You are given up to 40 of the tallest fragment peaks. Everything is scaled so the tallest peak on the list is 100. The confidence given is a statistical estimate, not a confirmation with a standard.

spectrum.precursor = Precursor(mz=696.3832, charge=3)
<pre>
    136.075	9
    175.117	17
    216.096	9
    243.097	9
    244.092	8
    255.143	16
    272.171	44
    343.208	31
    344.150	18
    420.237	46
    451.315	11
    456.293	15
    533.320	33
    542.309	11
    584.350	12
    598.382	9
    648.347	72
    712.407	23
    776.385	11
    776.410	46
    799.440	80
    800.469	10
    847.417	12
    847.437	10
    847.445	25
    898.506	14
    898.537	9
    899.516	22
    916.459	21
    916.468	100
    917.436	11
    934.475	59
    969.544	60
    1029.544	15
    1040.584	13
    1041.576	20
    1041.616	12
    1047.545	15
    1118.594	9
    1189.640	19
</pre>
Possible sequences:
* (+304.21)-DLDQASLAAVSQQLAPR: firm, 99%
Precursor mass error: -2.3 ppm | Explained intensity: 78% | Bond coverage: 16 of 16 | Taxon: Felis catus | Stretches of unproven order: none
Marked peaks: 175.117 y1 +R, 272.171 y2 +P, 343.208 y3 +A, 456.293 y4 +L, 584.350 y5 +Q, 712.407 y6 +Q, 799.440 y7 +S, 898.506 y8 +V, 969.544 y9 +A, 1040.584 y10 +A, 420.237 b1 +(+304.21)-D, 533.320 b2 +L, 648.347 b3 +D, 776.410 b4 +Q, 847.445 b5 +A, 934.475 b6 +S, 1118.594 b8 +LA, 1189.640 b9 +A, 255.143 y2-NH3, 916.468 b6-H2O, 1029.544 b7-H2O, 216.096 int. SQ, 244.092 int. DQ

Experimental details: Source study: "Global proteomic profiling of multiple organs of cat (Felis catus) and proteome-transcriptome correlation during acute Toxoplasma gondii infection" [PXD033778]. The biological source of the sample is Felis catus. Conditions of this sample: time: 7 days post-infection. Digestion of the proteins employed trypsin. The measurements were made on TripleTOF 5600.